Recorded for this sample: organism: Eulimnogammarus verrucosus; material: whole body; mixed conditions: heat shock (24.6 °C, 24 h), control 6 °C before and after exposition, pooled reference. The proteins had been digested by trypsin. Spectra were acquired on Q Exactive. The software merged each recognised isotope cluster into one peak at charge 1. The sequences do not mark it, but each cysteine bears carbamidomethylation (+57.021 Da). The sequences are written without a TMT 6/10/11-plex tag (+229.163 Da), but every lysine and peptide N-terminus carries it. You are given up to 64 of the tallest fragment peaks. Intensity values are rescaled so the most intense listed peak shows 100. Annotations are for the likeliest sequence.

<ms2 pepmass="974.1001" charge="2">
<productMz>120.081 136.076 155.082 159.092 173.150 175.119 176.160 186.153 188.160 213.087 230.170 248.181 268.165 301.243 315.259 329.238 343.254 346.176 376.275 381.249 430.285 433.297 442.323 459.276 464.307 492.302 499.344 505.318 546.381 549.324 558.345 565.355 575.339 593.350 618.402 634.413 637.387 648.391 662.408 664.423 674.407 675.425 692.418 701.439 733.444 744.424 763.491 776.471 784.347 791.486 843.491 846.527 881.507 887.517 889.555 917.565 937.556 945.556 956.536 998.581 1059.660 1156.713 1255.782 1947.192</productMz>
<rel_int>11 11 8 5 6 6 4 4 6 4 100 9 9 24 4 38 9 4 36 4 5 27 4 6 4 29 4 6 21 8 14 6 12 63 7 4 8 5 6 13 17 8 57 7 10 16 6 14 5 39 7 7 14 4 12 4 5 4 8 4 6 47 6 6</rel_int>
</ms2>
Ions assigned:
376.275	y1 +K
433.297	y2 +G
546.381	y3 +L
675.425	y4 +E
776.471	y5 +T
889.555	y6 +L
1059.660	y8 +GI
1156.713	y9 +P
1255.782	y10 +V
329.238	b1 +V
492.302	b2 +Y
593.350	b3 +T
692.418	b4 +V
791.486	b5 +V
945.556	b7 +PG
575.339	b3-H2O
674.407	b4-H2O
301.243	a1
464.307	a2
565.355	a3
664.423	a4
763.491	a5
917.565	a7
1947.192	parent
155.082	int PG
268.165	int PGI
381.249	int PGIL
136.076	imm(Y)
230.170	whole tag
ID: VYTVVPGILTELGK, 0.99
Modifications: only the fixed ones; Chemical formula: C86[13C]8H157N17[15N]2O24; Monoisotopic mass: 1946.1858 Da; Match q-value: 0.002